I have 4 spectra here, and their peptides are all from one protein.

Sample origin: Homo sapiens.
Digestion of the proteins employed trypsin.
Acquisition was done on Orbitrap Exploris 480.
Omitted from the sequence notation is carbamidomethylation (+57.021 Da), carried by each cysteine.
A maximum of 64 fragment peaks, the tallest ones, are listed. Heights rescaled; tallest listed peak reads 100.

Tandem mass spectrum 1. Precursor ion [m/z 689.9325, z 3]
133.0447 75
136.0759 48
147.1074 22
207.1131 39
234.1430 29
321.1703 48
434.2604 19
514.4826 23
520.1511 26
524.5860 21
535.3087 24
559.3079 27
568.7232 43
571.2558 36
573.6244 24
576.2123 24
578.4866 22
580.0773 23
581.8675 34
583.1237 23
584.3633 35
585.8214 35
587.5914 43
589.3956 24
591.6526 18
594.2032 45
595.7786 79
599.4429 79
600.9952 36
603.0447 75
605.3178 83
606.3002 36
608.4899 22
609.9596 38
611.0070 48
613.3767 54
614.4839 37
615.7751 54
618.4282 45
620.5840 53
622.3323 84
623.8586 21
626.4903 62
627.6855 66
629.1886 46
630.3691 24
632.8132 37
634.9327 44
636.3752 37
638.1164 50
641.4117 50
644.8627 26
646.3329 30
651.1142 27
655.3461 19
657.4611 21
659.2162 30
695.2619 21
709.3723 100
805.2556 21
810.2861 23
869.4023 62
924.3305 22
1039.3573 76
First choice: AYCHYDGGDCCSSTLSSK, probability 99%
Fragment ions: immonium Y = 136.0759, a2 = 207.1131, y2 = 234.1430, y4 = 434.2604, y5 = 535.3087, y6-NH3 = 605.3178, b5 = 695.2619, y7 = 709.3723, b6 = 810.2861, y8 = 869.4023, b8 = 924.3305, b9 = 1039.3573

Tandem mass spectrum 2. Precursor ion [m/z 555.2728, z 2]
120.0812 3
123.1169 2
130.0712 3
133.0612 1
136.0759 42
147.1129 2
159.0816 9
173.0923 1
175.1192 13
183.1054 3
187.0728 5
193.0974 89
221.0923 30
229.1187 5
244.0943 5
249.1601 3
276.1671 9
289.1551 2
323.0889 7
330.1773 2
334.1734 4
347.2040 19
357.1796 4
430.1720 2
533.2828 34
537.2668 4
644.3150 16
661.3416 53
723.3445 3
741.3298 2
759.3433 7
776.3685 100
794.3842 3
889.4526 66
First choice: GYLDQWATR, probability 99%
Fragment ions: immonium Y = 136.0759, internal AT = 173.0923, y1 = 175.1192, a2 = 193.0974, b2 = 221.0923, internal LD = 229.1187, internal DQ = 244.0943, y2 = 276.1671, y3-NH3 = 330.1773, b3 = 334.1734, y3 = 347.2040, internal LDQ = 357.1796, internal DQW = 430.1720, y4 = 533.2828, y5-NH3 = 644.3150, y5 = 661.3416, y6-NH3 = 759.3433, y6 = 776.3685, y7 = 889.4526

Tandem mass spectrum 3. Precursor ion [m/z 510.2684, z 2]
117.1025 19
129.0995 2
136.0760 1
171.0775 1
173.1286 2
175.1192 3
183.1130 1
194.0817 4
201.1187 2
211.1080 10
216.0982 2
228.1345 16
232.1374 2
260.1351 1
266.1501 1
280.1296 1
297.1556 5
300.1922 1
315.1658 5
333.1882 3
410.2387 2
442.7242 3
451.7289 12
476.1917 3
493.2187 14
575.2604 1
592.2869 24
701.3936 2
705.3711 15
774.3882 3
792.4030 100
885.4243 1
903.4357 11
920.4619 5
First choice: VQSIVCTGR, probability 99%
Fragment ions: y1 = 175.1192, b2-NH3 = 211.1080, internal QS = 216.0982, b2 = 228.1345, y2 = 232.1374, b3-H2O = 297.1556, internal SIV = 300.1922, b3 = 315.1658, y3 = 333.1882, b4-H2O = 410.2387, y8-H2O^2+ = 451.7289, y4-NH3 = 476.1917, y4 = 493.2187, y5-NH3 = 575.2604, y5 = 592.2869, y6 = 705.3711, y7-H2O = 774.3882, y7 = 792.4030, y8-NH3 = 903.4357, y8 = 920.4619

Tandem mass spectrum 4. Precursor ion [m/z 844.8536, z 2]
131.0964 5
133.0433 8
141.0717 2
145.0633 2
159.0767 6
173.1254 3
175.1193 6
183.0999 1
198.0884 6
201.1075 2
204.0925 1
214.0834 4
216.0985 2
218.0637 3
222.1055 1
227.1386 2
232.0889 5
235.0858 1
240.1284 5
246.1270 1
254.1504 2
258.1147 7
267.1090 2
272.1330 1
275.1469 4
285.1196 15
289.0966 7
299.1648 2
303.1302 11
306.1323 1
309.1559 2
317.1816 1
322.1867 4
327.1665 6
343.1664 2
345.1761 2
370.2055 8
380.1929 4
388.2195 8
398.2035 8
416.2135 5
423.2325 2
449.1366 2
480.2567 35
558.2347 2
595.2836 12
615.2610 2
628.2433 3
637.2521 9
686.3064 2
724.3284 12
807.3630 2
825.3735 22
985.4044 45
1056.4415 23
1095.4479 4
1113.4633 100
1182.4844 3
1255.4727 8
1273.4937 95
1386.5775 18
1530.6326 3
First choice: ASGSLCGACTEDGTFR, probability 99%
Fragment ions: immonium C(cam) = 133.0433, b2 = 159.0767, y1 = 175.1193, b3-H2O = 198.0884, b3 = 216.0985, b4-H2O = 285.1196, internal CGA = 289.0966, b4 = 303.1302, y2 = 322.1867, internal SGSL = 345.1761, a5 = 388.2195, b5-H2O = 398.2035, b5 = 416.2135, y3 = 423.2325, y4 = 480.2567, b6-H2O = 558.2347, y5 = 595.2836, b7-H2O = 615.2610, y11-H2O^2+ = 628.2433, y11^2+ = 637.2521, y6 = 724.3284, y7-H2O = 807.3630, y7 = 825.3735, y8 = 985.4044, y9 = 1056.4415, y10-H2O = 1095.4479, y10 = 1113.4633, y11-H2O = 1255.4727, y11 = 1273.4937, y12 = 1386.5775, y14 = 1530.6326

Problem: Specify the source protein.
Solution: Pappalysin-2 (PAPPA2, Q9BXP8).